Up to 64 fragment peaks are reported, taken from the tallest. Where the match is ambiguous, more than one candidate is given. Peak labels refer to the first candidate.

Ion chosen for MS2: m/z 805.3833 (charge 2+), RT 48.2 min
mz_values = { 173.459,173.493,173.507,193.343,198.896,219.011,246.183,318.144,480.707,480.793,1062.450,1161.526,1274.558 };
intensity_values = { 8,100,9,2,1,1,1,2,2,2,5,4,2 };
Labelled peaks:
246.18 → y2 +VK
1062.45 → y9
1161.53 → y10 +V
318.14 → b3-18
Matches:
- YTALVDAEEQEDVK	0.60

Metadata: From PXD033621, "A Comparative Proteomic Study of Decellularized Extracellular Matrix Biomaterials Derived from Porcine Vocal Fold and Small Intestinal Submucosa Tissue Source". The sample was sourced from Sus scrofa. Sample conditions: material: vocal fold; treatment: native (not decellularized). Proteins were cut into peptides with trypsin. Spectra from Orbitrap Fusion.